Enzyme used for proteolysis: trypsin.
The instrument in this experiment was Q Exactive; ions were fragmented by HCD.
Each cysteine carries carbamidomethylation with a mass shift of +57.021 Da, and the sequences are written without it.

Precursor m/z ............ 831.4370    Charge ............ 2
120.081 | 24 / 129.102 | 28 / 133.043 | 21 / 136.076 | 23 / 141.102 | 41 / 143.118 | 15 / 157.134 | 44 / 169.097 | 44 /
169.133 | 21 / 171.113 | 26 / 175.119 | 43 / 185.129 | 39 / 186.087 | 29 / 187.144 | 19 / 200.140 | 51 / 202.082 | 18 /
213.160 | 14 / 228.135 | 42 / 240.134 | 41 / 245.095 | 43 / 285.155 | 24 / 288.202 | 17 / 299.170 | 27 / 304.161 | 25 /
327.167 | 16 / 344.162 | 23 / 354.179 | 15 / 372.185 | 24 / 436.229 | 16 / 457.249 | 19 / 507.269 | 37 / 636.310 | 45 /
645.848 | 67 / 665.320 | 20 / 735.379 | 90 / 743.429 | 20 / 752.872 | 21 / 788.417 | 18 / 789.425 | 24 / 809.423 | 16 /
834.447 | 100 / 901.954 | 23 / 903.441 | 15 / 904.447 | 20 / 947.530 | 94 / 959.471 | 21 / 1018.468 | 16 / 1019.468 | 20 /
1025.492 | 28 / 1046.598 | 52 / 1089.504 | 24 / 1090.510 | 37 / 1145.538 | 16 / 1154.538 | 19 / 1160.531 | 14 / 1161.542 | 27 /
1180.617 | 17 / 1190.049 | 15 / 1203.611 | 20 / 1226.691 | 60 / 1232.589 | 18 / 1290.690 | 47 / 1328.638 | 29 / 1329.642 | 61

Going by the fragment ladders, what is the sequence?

The precursor at m/z 831.4370 with charge 2+ has a neutral mass of 1660.859 Da.

y ions, from the C-terminus, starting at water plus a proton (19.018):
y1 175.119: +156.101 = R
y3 436.229: +261.110 = perhaps F + N (order unknown)
y4 507.269: +71.040 = A
y5 636.310: +129.041 = E
y6 735.379: +99.069 = V
y7 834.447: +99.068 = V
y8 947.530: +113.083 = L/I
y9 1046.598: +99.068 = V
y11 1290.690: +244.092 = perhaps M(+15.99) + P (order unknown)
Subtracting the last y ion from MH+: 371.18 = residues not identified by this step

b-ion ladder, read starting at the N-terminus, from a single proton (1.007):
b2 171.113: +170.106 = perhaps A + V, or G + L/I (order unknown)
b3 285.155: +114.042 = N
b4 372.185: +87.030 = S

What the steps support is [170.106]NS[244.092]VLVVEA[261.110]R; they leave the rest open. Read L as L or I.

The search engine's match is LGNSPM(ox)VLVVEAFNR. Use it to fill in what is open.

LG weighs 170.106, for the gap of 170.106.
PM(ox) weighs 244.088, for the gap of 244.092.
FN weighs 261.111, for the gap of 261.110.
The whole peptide comes to 1660.861 Da, against 1660.859 measured.

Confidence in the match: 0.99
What each peak is:
mz,ion
120.081,immonium F
143.118,a2+
171.113,b2+
175.119,y1+
285.155,b3+
344.162,internal PM(ox)V
354.179,b4-H2O+
372.185,b4+
436.229,y3+
457.249,internal PM(ox)VL
507.269,y4+
636.310,y5+
645.848,y11++
735.379,y6+
834.447,y7+
947.530,y8+
1046.598,y9+
1226.691,y11-CH4SO+
1290.690,y11+